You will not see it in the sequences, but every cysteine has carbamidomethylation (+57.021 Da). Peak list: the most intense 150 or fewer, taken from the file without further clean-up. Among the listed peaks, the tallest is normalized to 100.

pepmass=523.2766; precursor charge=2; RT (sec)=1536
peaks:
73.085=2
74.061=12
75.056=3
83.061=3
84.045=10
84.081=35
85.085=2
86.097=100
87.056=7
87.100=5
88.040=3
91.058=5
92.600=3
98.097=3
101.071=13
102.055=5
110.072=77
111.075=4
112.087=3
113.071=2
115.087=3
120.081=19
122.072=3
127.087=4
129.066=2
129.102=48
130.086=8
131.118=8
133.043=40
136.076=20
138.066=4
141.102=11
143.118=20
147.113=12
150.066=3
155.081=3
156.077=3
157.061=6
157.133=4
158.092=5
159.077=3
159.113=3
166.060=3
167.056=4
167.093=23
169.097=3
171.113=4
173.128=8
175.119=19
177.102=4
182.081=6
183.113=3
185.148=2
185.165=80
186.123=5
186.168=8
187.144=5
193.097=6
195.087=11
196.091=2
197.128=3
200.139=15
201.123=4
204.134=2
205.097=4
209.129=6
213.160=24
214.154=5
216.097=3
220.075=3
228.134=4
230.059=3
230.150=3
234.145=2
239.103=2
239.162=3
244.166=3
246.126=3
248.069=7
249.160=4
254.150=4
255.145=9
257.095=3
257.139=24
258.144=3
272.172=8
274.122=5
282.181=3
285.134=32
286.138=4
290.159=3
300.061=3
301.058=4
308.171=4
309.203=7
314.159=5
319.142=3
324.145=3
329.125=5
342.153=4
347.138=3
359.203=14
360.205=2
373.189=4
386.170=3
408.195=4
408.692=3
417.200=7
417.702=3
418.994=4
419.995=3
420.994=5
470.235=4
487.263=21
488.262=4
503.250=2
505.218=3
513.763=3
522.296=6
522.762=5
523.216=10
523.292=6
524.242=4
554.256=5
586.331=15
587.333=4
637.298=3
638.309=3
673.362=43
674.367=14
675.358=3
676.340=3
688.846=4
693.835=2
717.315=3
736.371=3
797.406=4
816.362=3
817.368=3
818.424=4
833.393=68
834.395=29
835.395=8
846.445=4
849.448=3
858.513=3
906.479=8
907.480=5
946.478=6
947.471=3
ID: VLCSVQSPR - very strong
PTMs: only the fixed ones | Molecular formula: C43H76N14O14S | Theoretical neutral mass: 1044.5386 Da | Bonds covered: 8 of 8 | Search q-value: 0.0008 | Residues the ladder does not order: none
Peak assignments:
mz,ion
84.045,immonium Q-NH3
86.097,immonium L/I
87.100,immonium L/I isotope
101.071,immonium Q
112.087,immonium R-NH3
133.043,immonium C(cam)
158.092,y1-NH3+
175.119,y1+
185.165,a2+
186.168,a2+ isotope
213.160,b2+
255.145,y2-NH3+
272.172,y2+
347.138,internal CSV
359.203,y3+
360.205,y3+ isotope
373.189,b3+
408.195,y7-H2O++
408.692,y7-H2O++ isotope
417.200,y7++
417.702,y7++ isotope
470.235,y4-NH3+
487.263,y4+
488.262,y4+ isotope
586.331,y5+
587.333,y5+ isotope
673.362,y6+
674.367,y6+ isotope
816.362,y7-NH3+
817.368,y7-NH3+ isotope
833.393,y7+
834.395,y7+ isotope
835.395,y7+ 2nd isotope
946.478,y8+

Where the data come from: Experimental condition: genotype: wild type; material: liver. Protein digestion was performed with trypsin. Which fragmentation method? HCD.